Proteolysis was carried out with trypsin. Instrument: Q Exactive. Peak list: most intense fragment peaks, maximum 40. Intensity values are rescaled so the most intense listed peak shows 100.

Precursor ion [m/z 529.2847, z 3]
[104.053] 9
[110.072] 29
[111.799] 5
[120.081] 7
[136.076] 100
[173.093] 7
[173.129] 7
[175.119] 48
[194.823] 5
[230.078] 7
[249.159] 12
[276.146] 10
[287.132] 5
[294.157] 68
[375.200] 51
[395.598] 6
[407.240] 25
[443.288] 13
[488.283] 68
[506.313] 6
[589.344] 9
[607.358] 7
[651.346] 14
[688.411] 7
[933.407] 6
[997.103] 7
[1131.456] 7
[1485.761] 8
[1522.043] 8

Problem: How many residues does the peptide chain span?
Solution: 14 residues long.

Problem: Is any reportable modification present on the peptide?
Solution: Negative.

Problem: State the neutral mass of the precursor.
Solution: Subtract 1.00728 from the m/z and multiply the result by 3: 1584.832 Da.

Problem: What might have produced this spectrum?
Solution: GVHIVTVNDYLAER
Confidence: 99%

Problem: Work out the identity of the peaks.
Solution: 175.119 y1 +R, 375.200 y3 +AE, 488.283 y4 +L, 651.346 y5 +Y, 294.157 b3 +GVH, 407.240 b4 +I, 506.313 b5 +V, 607.358 b6 +T, 287.132 y2-NH3, 276.146 b3-H2O, 589.344 b6-H2O, 688.411 b7-H2O, 230.078 internal ND, 110.072 imm. H, 136.076 imm. Y

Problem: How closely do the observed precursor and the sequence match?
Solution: Computed m/z 529.2826, giving +3.9 ppm error.

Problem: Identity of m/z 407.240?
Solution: m/z: 407.240 | Ion: b4 | Description: the first 4 residues (GVHI), charge 1+